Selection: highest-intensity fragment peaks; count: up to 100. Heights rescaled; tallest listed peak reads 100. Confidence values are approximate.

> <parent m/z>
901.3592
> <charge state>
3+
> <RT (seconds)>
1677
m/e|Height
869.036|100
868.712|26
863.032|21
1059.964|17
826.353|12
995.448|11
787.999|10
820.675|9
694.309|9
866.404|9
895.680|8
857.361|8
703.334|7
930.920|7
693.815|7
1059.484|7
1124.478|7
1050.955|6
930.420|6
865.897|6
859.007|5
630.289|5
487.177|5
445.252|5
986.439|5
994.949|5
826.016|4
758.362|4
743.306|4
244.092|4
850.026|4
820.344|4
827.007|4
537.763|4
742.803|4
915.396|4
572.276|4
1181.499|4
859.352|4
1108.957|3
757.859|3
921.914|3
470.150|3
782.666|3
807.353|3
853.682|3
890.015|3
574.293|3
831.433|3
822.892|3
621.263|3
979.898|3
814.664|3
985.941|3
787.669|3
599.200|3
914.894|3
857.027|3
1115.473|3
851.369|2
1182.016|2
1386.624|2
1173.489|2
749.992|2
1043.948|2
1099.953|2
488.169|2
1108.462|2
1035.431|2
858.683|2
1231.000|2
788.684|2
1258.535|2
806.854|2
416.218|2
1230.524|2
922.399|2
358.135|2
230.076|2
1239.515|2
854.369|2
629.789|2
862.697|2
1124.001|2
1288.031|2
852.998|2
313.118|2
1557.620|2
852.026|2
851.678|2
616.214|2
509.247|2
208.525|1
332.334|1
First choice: GADNEEEESEKGADS[Phospho]GGEKEEGVNR
P(correct): 0.98
Calculated monoisotopic mass: 2701.0624 Da | Precursor error: -2.5 ppm | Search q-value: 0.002
Peak assignments:
b3: 244.09
b4: 358.14
y7 2+: 416.22
y4: 445.25
b5-NH3: 470.15
b5: 487.18
y9 2+: 509.25
y10 2+: 537.76
y11-H3PO4 2+: 572.28
y5: 574.29
b6-NH3: 599.20
b6: 616.21
y11 2+: 621.26
y12-H3PO4 2+: 629.79
y14-H3PO4 2+: 693.82
y6: 703.33
y14 2+: 742.80
y14 2+ M+1: 743.31
y15-H3PO4 2+: 757.86
y15-H3PO4 2+ M+1: 758.36
y15 2+: 806.85
y15 2+ M+1: 807.35
y7: 831.43
y17-H3PO4 2+: 865.90
y17-H3PO4 2+ M+1: 866.40
precursor-H3PO4 3+: 868.71
precursor-NH3 3+: 895.68
y17 2+: 914.89
y17 2+ M+1: 915.40
y18-H3PO4 2+: 930.42
y18-H3PO4 2+ M+1: 930.92
y19-H3PO4 2+: 994.95
y19-NH3 2+: 1035.43
y19 2+: 1043.95
y20-NH3 2+: 1099.95
y20 2+: 1108.46
b22-H3PO4 2+: 1108.96
y21-H3PO4 2+: 1124.00
y14-H3PO4: 1386.62

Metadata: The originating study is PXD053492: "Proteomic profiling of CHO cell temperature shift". Derived from Cricetulus griseus. Proteolysis: trypsin. Acquisition: HCD on Orbitrap Eclipse.